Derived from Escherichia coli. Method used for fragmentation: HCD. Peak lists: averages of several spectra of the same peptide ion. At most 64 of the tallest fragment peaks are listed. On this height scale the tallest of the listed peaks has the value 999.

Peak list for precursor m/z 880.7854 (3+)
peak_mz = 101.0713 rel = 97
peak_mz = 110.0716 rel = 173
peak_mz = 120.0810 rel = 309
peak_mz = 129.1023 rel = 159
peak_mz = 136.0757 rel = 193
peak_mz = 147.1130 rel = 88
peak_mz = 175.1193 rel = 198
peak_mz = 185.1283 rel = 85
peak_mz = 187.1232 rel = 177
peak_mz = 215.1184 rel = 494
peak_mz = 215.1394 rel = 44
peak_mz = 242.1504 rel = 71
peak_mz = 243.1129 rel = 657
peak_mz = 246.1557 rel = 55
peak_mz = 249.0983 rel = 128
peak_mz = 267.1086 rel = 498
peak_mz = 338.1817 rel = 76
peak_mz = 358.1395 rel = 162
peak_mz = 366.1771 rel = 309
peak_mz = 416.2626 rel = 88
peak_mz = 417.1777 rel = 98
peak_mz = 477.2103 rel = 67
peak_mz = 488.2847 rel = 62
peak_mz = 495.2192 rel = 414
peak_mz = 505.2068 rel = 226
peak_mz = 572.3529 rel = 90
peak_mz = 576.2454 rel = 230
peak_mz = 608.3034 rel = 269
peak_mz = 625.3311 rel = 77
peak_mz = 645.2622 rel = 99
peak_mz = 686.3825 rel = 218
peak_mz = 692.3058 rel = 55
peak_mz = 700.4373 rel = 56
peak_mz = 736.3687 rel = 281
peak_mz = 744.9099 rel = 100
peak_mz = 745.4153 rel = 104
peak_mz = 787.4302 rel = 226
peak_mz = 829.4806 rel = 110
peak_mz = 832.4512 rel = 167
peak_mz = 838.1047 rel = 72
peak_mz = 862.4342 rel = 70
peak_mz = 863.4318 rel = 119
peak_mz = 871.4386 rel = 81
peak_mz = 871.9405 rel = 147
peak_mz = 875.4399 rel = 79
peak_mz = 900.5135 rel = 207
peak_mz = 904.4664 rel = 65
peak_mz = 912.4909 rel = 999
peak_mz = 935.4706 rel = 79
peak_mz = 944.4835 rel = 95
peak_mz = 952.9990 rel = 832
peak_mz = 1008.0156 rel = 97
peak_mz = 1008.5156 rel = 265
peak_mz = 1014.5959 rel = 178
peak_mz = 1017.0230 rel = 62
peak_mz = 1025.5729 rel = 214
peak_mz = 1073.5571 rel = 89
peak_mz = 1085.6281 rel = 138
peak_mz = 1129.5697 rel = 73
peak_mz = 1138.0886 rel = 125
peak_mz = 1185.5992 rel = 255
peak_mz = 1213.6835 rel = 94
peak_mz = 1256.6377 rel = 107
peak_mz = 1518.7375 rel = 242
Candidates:
* [Acetyl]-SHVELQPGFDFQQAGKEVLAIER [very strong]
Calculated monoisotopic mass: 2639.3344 Da
Cleavages seen: 14 of 22
Organism: Escherichia coli
Ion assignments: 952.9990 = y17(2+); 267.1086 = b2; 495.2192 = b4; 120.0810 = immonium F; 366.1771 = b3; 736.3687 = b6; 608.3034 = b5; 1008.5156 = y18-NH3(2+); 175.1193 = y1; 1014.5959 = y9; 110.0716 = immonium H; 1085.6281 = y10; 249.0983 = b2-H2O; 1138.0886 = y20(2+); 829.4806 = y7; 745.4153 = y13(2+)+i; 744.9099 = y13(2+); 417.1777 = PGFD internal; 101.0713 = immonium Q; 1008.0156 = y18-H2O(2+); 944.4835 = y17-NH3(2+); 1213.6835 = y11; 1073.5571 = y19(2+); 185.1283 = LA internal; 338.1817 = a3; 1129.5697 = y20-NH3(2+); 242.1504 = LQ internal; 477.2103 = b4-H2O; 904.4664 = y16(2+); 1017.0230 = y18(2+); 488.2847 = y4; 700.4373 = y6; 692.3058 = PGFDFQ internal